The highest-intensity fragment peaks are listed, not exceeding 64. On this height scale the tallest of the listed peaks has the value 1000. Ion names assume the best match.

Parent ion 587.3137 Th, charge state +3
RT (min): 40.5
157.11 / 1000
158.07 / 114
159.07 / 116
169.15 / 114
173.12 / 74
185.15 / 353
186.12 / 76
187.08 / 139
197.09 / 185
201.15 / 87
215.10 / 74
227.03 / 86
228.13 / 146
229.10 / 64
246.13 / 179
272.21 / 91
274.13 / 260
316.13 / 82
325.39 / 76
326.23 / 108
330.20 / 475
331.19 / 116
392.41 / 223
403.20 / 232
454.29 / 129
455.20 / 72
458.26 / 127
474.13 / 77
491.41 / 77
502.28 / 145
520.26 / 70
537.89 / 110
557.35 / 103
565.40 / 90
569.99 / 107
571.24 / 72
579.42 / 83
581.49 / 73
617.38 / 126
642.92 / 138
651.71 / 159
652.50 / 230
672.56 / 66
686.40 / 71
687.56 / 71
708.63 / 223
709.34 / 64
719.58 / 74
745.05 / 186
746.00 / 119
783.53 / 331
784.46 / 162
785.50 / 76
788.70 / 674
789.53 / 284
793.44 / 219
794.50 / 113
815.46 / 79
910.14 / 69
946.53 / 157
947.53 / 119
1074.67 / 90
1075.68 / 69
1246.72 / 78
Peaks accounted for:
330.20 → y3+
557.35 → y5+
783.53 → y7+
392.41 → y7++
946.53 → y8+
745.05 → y12++
788.70 → y13++
185.15 → b2+
272.21 → b3+
215.10 → y2-H2O+
157.11 → a2+
458.26 → y4+ or b4+
537.89 → y9++ or b9++
642.92 → b11-H2O++ or y11-H2O++
651.71 → y11++ or b11++
1074.67 → y9+ or b9+
581.49 → p-H2O+++
159.07 → immonium W
784.46 → y7+ isotope
947.53 → y8+ isotope
First choice: AISWEVKYPEVKPVD
Estimated confidence: 99%
Also possible: nothing close
Modifications: none
Calculated mass: 1758.9192 Da
Bonds covered: 6 of 14
Protein: cellulase (Ccel_0428, B8I5Z4)
Protein positions: 611-625
Species: Ruminiclostridium cellulolyticum
Specificity: one end was not made by the enzyme
Stretches of unproven order: A1-I2, W4-K7, P9-E10, V11-K12, P13-D15

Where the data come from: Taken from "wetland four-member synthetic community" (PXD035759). Sample conditions: organism: Ruminiclostridium cellulolyticum + Desulfovibrio vulgaris + Methanospirillum hungatei + Methanosaeta concilii; strain: H10 + Hildenborough + JF-1 + GP6; material: cells (quad-culture cell pellet); medium: modified VM medium with 10 g/L cellulose. enzyme=trypsin. These are HCD spectra acquired on LTQ Orbitrap Elite. Fragment masses are of low resolution, good to about 0.5 m/z.